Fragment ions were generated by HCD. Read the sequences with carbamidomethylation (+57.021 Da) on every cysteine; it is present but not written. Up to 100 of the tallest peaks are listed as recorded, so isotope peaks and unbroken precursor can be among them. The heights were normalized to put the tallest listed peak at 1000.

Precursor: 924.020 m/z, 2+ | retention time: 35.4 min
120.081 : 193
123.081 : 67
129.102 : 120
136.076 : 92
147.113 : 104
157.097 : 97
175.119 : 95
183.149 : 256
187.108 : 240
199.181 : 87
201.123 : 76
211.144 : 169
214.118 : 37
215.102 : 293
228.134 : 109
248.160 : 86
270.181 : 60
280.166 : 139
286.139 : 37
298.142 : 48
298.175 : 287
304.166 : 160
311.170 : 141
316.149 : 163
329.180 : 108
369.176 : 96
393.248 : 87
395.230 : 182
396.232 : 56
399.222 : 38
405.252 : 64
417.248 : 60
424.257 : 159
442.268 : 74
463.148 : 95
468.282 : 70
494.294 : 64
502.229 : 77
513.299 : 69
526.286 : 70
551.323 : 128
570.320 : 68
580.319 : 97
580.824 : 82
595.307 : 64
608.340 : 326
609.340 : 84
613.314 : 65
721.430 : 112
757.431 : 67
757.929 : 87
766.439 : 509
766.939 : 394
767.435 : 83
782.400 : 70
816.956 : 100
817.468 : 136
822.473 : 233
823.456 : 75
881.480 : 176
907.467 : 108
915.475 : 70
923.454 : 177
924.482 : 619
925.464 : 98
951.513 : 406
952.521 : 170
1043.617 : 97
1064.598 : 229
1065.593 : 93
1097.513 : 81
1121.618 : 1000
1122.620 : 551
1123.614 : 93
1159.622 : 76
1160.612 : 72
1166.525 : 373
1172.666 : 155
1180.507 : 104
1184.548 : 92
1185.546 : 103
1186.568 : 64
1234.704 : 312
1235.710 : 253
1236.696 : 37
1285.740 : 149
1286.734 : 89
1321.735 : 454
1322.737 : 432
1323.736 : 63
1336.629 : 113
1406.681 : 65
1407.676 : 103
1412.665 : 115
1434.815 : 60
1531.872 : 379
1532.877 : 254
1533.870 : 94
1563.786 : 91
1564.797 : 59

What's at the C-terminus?
Lysine, written K.

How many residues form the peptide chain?
Residue count: 18.

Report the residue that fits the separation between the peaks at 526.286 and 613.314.
Delta = 87.028; match: serine (S) (residue mass 87.032).

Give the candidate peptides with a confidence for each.
DVTPLSLGIETLGGVFTK
P(correct): 0.90

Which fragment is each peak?
1121.618 y11+, 1122.620 y11+ iso1, 766.439 y15++, 1321.735 y13+, 1322.737 y13+ iso1, 951.513 y9+, 766.939 y15++ iso1, 1531.872 y15+, 608.340 y6+, 1234.704 y12+, 215.102 b2+, 298.175 VTP internal, 183.149 PL-CO internal, 1532.877 y15+ iso1, 1235.710 y12+ iso1, 187.108 a2+, 822.473 y8+, 1064.598 y10+, 120.081 immonium F, 395.230 y3+, 952.521 y9+ iso1, 211.144 PL internal, 316.149 b3+, 304.166 GVF internal, 280.166 VTP-H2O internal, 551.323 y5+, 129.102 y1-H2O+, 721.430 y7+, 228.134 LGG internal, 329.180 TLGG internal, 147.113 y1+, 816.956 y16++, 157.097 GV internal, 1533.870 y15+ iso2, 1065.593 y10+ iso1, 1123.614 y11+ iso2, 757.929 y15-NH3++, 248.160 y2+, 609.340 y6+ iso1, 767.435 y15++ iso2, 201.123 VT internal, 526.286 b5+, 468.282 PLSLG internal, 757.431 y15-H2O++, 613.314 b6+, 595.307 b6-H2O+, 494.294 y4+, 1323.736 y13+ iso2, 1434.815 y14+, 396.232 y3+ iso1, 298.142 b3-H2O+, 399.222 TPLS internal, 214.118 GGV internal

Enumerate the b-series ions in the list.
b2, b3, b5 and b6.

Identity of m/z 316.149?
Ion b3+ is the peak at m/z 316.149: the first 3 residues (DVT), charge 1+.

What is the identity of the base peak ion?
That peak, m/z 1121.618, is y11+: the last 11 residues (GIETLGGVFTK), charge 1+.